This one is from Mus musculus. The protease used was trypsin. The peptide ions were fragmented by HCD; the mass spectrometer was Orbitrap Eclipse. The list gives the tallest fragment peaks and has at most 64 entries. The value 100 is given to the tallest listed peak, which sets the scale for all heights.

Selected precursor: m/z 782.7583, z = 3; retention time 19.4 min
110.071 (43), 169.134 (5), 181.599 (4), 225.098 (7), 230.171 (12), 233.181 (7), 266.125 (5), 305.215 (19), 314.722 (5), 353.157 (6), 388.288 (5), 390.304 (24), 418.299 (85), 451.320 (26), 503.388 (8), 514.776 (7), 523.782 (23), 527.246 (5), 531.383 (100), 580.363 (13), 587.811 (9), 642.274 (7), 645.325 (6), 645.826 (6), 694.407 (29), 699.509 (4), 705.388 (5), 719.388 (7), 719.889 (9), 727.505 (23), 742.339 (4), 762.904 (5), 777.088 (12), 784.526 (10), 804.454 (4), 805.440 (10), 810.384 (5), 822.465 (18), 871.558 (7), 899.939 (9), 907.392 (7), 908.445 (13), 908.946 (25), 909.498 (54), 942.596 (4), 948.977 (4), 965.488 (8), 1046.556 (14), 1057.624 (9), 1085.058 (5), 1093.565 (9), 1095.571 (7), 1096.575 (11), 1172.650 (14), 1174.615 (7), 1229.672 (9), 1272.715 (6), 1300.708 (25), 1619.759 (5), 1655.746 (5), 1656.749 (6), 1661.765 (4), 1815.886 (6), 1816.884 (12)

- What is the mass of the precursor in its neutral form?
  It comes to 2345.253 Da, via (m/z − 1.00728) × 3.

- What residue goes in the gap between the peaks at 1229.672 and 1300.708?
  Gap 71.036: alanine (A), residue mass 71.037.

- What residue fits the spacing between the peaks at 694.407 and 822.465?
  The gap is 128.058, which matches glutamine (Q), residue mass 128.059.

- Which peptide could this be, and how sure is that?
  #1 [+304.2071]-LLPVGSADDGAHSQNEK[+304.2071], 0.99

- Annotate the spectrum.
  immonium H	110.071
internal-HS	225.098
internal-GAH	266.125
cleaved tag	305.215
internal-HSQ	353.157
a_1	390.304
b_1	418.299
y_1	451.320
a_2	503.388
y_6-H2O^2	514.776
y_6^2	523.782
internal-PVGSAD	527.246
b_2	531.383
y_2	580.363
y_8^2	587.811
y_9^2	645.325
y_9^2 13C	645.826
y_3	694.407
a_4	699.509
b_12^2	719.388
b_12^2 13C	719.889
b_4	727.505
b_13^2	762.904
parent-NH3^3	777.088
b_5	784.526
y_4-H2O	804.454
y_4-NH3	805.440
y_13^2	810.384
y_4	822.465
b_6	871.558
y_15-NH3^2	899.939
y_15^2	908.445
y_15^2 13C	908.946
y_5	909.498
b_7	942.596
y_6	1046.556
b_8	1057.624
b_9	1172.650
y_8	1174.615
b_10	1229.672
a_11	1272.715
b_11	1300.708
y_13	1619.759
y_15	1815.886
y_15 13C	1816.884

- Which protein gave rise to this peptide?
  Cytosolic non-specific dipeptidase (Cndp2, Q9D1A2), residues 434 to 450.